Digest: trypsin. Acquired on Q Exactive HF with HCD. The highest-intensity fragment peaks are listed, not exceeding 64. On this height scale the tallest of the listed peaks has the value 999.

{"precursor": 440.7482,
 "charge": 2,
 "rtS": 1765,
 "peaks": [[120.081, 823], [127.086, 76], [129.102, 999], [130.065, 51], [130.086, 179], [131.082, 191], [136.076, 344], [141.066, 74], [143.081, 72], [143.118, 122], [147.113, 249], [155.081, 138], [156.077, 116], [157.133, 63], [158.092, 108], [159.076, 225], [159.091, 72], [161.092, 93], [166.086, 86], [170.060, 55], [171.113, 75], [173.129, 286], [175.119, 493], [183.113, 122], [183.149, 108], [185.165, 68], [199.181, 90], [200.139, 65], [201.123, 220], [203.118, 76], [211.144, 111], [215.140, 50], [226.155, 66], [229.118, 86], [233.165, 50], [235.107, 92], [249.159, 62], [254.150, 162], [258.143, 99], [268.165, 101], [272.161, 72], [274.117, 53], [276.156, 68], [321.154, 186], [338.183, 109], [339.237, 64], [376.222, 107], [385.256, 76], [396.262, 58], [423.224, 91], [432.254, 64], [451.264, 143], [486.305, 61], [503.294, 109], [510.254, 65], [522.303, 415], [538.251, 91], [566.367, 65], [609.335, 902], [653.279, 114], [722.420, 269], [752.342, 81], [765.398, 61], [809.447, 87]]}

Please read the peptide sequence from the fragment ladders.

The precursor, m/z 440.7482 with charge state 2+, has neutral mass 879.482 Da.

y series (read from the C-terminus; start 19.018, water plus a proton):
y1 175.119: +156.101 = R
y2 338.183: +163.064 = Y
y3 451.264: +113.081 = L/I
y4 522.303: +71.039 = A
y5 609.335: +87.032 = S
y6 722.420: +113.085 = L/I
y7 809.447: +87.027 = S
Intact peptide (MH+) less the final y ion: 71.04 = A

b series from the N-terminal end, starting value H+ (1.007):
b2 159.076: +158.069 = possibly A + S, or G + T (order not shown)
b3 272.161: +113.085 = L/I

Answer: the peptide is ASLSALYR, with calculated mass 879.481 Da. The steps do not tell L from I, so the letters chosen there are not shown by the ladders.

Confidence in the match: 99%
Fragment assignments: 175.119 y1, 338.183 y2, 451.264 y3, 522.303 y4, 609.335 y5, 722.420 y6, 809.447 y7, 159.076 b2, 272.161 b3, 158.092 y1-NH3, 321.154 y2-NH3, 141.066 b2-H2O, 254.150 b3-H2O, 131.082 a2, 136.076 imm. Y